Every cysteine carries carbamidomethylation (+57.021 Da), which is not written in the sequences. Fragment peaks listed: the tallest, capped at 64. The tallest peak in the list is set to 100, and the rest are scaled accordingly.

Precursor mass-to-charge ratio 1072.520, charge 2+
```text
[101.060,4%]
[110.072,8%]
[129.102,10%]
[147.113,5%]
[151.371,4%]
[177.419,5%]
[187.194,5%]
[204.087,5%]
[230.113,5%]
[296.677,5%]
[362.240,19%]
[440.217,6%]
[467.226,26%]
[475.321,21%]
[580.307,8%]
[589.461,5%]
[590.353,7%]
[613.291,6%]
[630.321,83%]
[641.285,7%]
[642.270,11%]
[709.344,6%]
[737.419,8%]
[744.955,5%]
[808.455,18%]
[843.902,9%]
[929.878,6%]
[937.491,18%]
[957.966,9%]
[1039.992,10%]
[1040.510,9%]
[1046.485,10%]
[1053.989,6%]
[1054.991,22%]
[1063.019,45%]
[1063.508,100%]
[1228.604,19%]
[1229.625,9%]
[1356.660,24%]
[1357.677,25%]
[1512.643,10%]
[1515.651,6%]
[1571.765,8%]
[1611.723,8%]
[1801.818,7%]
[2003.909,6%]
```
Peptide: QTIDNSQGAYQEAFDISKK via the M+1 peak (prob. 0.70); QTIDN[Deamidated]SQGAYQEAFDISKK (prob. 0.10); QTIDNSQ[Deamidated]GAYQEAFDISKK (prob. 0.10)
Protein: 14-3-3 protein theta (YWHAQ, P27348)
What each peak is for the leading candidate: 129.10 -> y1-H2O | 147.11 -> y1 | 230.11 -> b2 | 362.24 -> y3 | 440.22 -> b4-H2O | 475.32 -> y4 | 590.35 -> y5 | 641.29 -> b6-H2O | 642.27 -> b6-NH3 | 737.42 -> y6 | 808.46 -> y7 | 937.49 -> y8 | 1063.02 -> prec-H2O++ | 1063.51 -> prec-NH3++ | 1228.60 -> y10 | 1356.66 -> y12 | 1571.77 -> y14

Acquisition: Biological source: Homo sapiens. The study asks how miR-625-3p causes oxaliplatin resistance in colorectal cancer cells. HCT116 cells with doxycycline-inducible miR-625-3p or control shRNA were treated or not with 16 µM oxaliplatin. They were compared by triple-SILAC proteome and phosphoproteome profiling in two parallel experiments of three labelled conditions, each done in triplicate. Recorded for this sample: strain: HCT116; material: cells; medium: SILAC RPMI 1640 with dialysed fetal bovine serum; method: triple SILAC, Q Exactive DDA Top12 proteome. The digest was prepared with trypsin. Peptides were fragmented with HCD.